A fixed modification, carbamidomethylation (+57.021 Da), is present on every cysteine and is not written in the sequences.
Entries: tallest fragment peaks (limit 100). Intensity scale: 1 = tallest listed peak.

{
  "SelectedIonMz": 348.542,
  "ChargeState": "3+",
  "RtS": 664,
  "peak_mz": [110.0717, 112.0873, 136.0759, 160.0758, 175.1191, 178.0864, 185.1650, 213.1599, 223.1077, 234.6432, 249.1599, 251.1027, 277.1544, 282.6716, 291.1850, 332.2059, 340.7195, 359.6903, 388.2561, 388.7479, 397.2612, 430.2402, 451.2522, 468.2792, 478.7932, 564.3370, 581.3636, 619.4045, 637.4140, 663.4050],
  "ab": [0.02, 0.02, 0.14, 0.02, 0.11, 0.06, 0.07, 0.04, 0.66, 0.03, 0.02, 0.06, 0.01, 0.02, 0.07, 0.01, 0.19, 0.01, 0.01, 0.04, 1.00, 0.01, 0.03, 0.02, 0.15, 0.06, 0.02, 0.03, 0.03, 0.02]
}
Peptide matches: {"SYLVIHRR": 0.99}
Formula: C47H78N16O11; Monoisotopic mass: 1042.6036 Da; Intensity explained: 94%; Protein's organism: Homo sapiens; Measured neutral mass: 1042.604 Da; Order not shown by the fragments: H6-R7
Identified fragments: 175.1191 y1 +R, 468.2792 y3 +HR, 234.6432 y3^2, 581.3636 y4 +I, 291.1850 y4^2, 340.7195 y5^2 +V, 397.2612 y6^2 +L, 478.7932 y7^2 +Y, 251.1027 b2 +SY, 451.2522 y3-NH3, 564.3370 y4-NH3, 282.6716 y4-NH3^2, 663.4050 y5-NH3, 332.2059 y5-NH3^2, 388.7479 y6-NH3^2, 223.1077 a2, 185.1650 int. LV-CO, 213.1599 int. LV, 249.1599 int. YL-CO, 277.1544 int. YL, 110.0717 Imm-H, 112.0873 Imm-R-NH3, 136.0759 Imm-Y

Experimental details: In terms of species, the sample is from Homo sapiens. Recorded for this sample: strain: U2OS; material: cells; method: Q Exactive HF; fraction: F6. The peptides come from proteins digested with trypsin. Fragmentation technique: HCD.